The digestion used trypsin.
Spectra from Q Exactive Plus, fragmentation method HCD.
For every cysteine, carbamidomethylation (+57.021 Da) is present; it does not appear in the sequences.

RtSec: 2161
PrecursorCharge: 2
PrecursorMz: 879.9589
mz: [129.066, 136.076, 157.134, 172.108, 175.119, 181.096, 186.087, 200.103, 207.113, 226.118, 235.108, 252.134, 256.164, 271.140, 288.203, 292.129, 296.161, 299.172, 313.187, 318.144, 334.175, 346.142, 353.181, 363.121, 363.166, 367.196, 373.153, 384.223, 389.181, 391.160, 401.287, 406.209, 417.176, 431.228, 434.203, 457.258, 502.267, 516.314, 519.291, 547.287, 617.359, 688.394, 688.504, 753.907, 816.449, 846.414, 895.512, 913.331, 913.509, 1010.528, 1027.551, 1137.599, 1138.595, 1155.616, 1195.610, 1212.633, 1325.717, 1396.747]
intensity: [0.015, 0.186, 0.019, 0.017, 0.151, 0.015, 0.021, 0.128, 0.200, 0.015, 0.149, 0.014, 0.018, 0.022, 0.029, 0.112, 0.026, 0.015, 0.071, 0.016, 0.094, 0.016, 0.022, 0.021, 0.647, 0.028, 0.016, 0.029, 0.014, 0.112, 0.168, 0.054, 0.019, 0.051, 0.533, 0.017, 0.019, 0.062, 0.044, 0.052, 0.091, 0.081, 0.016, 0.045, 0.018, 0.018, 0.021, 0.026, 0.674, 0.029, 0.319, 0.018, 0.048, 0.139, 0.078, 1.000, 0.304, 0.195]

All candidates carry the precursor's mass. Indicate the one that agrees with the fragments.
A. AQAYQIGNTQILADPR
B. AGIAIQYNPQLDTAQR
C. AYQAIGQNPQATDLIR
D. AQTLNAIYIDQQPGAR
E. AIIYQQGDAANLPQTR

C. Series b and y, matched ions: 9 for A, 3 for B, 18 for C, 2 for D and 1 for E.

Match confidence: 99%
Peak identities: y1 175.12; y2 288.20; y3 401.29; y4 516.31; y5 617.36; y6 688.39; y8 913.51; y8^2+ 457.26; y9 1027.55; y10 1155.62; y11 1212.63; y12 1325.72; y13 1396.75; b2 235.11; b3 363.17; b4 434.20; b5 547.29; b8 846.41; y9-17 1010.53; y10-18 1137.60; y10-17 1138.60; y11-17 1195.61; y14-18^2+ 753.91; b3-17 346.14; b4-17 417.18; a2 207.11; a4 406.21; a5 519.29; internal QA-28 172.11; internal GQ 186.09; internal QA 200.10; internal PQ 226.12; internal YQ 292.13; internal IGQ 299.17; internal QAI 313.19; imm(Y) 136.08